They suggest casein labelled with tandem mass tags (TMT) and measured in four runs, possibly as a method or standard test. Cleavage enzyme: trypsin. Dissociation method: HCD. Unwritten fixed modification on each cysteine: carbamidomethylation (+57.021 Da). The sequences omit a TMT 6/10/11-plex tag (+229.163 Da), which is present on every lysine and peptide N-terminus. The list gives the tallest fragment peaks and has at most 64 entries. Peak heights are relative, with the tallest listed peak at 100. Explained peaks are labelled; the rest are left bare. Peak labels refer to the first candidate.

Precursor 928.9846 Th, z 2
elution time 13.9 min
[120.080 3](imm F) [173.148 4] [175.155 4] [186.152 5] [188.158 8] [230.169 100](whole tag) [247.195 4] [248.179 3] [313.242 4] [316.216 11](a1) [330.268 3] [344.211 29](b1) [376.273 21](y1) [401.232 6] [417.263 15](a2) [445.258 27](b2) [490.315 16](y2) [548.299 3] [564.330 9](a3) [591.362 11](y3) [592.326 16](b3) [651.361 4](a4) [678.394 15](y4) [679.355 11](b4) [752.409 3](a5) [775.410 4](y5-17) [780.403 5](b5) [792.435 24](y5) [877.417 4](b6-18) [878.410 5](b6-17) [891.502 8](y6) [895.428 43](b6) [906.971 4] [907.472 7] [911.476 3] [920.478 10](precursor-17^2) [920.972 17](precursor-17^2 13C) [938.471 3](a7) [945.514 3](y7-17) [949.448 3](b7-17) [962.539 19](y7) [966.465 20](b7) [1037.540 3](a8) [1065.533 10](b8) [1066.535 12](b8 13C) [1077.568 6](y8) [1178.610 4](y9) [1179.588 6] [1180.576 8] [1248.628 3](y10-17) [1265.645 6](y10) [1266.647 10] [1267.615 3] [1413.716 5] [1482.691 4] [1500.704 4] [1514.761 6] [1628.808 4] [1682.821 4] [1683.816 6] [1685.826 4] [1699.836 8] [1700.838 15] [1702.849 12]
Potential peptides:
- NTFSTDAVNSTNK	99%
Mods: only the fixed ones
Molecular formula: C73[13C]8H131N19[15N]2O28
Matched intensity: 76%
Bonds covered: 12 of 12
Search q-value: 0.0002
Neutral mass: 1855.955 Da
Residues whose order the peaks leave open: none